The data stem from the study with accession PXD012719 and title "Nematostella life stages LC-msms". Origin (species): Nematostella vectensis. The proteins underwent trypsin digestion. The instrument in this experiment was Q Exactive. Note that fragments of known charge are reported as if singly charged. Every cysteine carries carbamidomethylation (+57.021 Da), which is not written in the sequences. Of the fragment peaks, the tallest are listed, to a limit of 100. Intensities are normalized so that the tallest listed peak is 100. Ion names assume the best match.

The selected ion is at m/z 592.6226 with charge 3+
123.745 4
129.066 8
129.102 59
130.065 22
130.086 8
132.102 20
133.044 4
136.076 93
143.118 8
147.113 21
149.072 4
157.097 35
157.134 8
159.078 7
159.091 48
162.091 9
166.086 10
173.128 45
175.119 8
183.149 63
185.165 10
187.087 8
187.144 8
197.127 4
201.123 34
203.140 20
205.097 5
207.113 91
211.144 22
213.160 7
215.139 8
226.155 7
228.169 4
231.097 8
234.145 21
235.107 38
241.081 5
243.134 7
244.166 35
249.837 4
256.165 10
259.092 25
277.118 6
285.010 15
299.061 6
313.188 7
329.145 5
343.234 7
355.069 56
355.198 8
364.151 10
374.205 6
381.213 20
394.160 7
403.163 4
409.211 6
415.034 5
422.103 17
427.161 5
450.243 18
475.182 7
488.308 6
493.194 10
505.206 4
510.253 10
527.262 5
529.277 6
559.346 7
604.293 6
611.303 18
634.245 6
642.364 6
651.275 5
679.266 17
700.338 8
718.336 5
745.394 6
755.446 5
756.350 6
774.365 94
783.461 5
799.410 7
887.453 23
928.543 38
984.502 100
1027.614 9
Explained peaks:
147.113,y(1)
234.145,y(2)
381.213,y(3)
510.253,y(4)
611.303,y(5)
774.365,y(6)
887.453,y(7)
984.502,y(8)
235.107,b(2)
364.151,b(3)
493.194,b(4)
679.266,b(5)
129.102,y(1)-H2O
130.086,y(1)-NH3
756.350,y(6)-H2O
475.182,b(4)-H2O
207.113,a(2)
651.275,a(5)
183.149,int(LP-CO)
211.144,int(LP)
231.097,int(TE)
241.081,int(EE-H2O)
259.092,int(EE)
277.118,int(FE)
374.205,int(PIY)
394.160,int(YTE)
604.293,int(PIYTE)
136.076,imm Y
159.091,imm W
Peptide: SFEEWLPIYTEFSK
P(correct): 99%
Monoisotopic mass: 1774.8454 Da; Matched intensity: 57%; Bond coverage: 12 of 13; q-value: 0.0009; Protein: EF-hand domain-containing protein (NEMVEDRAFT_v1g160634, A7RMQ2); Organism: Nematostella vectensis; Order not fixed by the main ion series: S1-F2